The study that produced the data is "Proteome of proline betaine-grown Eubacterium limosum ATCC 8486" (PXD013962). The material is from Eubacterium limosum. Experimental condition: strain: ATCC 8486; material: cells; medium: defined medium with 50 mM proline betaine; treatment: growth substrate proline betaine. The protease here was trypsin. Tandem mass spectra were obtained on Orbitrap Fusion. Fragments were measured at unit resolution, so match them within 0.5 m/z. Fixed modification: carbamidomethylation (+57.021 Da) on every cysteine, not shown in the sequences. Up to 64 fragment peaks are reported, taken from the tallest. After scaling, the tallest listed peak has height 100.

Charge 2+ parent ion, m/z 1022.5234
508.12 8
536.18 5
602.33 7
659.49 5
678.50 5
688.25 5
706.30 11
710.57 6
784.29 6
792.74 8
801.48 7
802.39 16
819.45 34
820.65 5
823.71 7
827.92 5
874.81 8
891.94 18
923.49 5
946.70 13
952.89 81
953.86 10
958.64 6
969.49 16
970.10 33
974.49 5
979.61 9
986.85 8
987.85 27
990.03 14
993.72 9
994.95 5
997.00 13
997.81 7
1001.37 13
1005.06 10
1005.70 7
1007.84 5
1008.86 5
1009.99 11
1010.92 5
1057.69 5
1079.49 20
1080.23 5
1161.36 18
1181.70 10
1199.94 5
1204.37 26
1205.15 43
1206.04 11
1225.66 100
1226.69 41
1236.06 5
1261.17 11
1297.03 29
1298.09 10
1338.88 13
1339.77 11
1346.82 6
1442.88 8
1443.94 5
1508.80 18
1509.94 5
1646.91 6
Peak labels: [(602.33, "y4"), (958.64, "y7 +LQD"), (1057.69, "y8 +V"), (1225.66, "y10 +PA"), (1338.88, "y11 +I"), (1508.80, "y13 +GL"), (823.71, "y14^2 +H"), (891.94, "y15^2 +H"), (536.18, "b4"), (706.30, "b6 +GL"), (819.45, "b7 +I"), (1199.94, "b11"), (1442.88, "b13 +QD"), (688.25, "b6-H2O"), (801.48, "b7-H2O"), (802.39, "b7-NH3"), (969.49, "b9-H2O"), (1181.70, "b11-H2O"), (508.12, "a4"), (678.50, "a6"), (820.65, "b7 M+1"), (1226.69, "y10 M+1"), (1339.77, "y11 M+1"), (1443.94, "b13 M+1"), (1509.94, "y13 M+1")]
Proposed peptide: FNHHGLIPAVLQDYYTR - 99%
Modified residues: none; Calculated mass: 2043.0326 Da; Matched intensity: 42%; Bonds covered: 9 of 16; Order not shown by the fragments: F1-N2, G5-L6, P8-A9, Q12-D13, Y14-R17